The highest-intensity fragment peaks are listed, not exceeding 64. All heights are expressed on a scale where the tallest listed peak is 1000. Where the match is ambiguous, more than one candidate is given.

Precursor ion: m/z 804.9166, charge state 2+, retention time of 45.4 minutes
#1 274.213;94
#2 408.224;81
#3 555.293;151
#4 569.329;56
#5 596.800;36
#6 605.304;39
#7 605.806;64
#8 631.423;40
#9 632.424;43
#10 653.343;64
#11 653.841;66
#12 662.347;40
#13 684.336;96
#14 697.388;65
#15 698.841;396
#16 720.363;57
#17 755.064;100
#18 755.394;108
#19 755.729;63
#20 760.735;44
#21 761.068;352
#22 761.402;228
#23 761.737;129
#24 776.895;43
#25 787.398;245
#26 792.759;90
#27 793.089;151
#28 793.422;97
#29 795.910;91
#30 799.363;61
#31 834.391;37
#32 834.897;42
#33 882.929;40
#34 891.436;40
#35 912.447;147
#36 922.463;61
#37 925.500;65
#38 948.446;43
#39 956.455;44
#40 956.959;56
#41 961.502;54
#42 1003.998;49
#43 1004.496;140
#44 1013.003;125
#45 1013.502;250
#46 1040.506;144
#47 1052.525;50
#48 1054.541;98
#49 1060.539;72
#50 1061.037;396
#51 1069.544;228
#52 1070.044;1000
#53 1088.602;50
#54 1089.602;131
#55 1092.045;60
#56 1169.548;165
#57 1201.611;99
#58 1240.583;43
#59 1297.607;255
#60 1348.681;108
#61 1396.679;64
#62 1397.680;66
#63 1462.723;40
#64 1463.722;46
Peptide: VLVGAEQLDEFFNK [0.99]
Elemental formula: C74H113N17O23; Matched intensity: 31%; Bond coverage: 12 of 13; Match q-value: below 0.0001; Order not shown by the fragments: V1-L2
Peak annotations: y3 +FNK (408.224), y4 +F (555.293), y5 +E (684.336), y6 +D (799.363), y7 +L (912.447), y8 +Q (1040.506), y9 +E (1169.548), y10 +A (1240.583), y11 +G (1297.607), y12 +V (1396.679), y12^2+ (698.841), b6 (569.329), b7 +Q (697.388), b9 +LD (925.500), b10 +E (1054.541), b11 +F (1201.611), b12 +F (1348.681), b13 +N (1462.723), prec-18^2+ (795.910), y12 isotope (1397.680), b13 isotope (1463.722)

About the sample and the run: Sample from Staphylococcus aureus. Conditions of this sample: strain: USA300 JE2; material: cells; medium: tryptic soy agar with 100 mM MgCl2; time: 24 h growth; extract: streptavidin enrichment of probe-labelled proteins. The enzyme used for digestion was trypsin. Run on LTQ Orbitrap, fragmented with CID.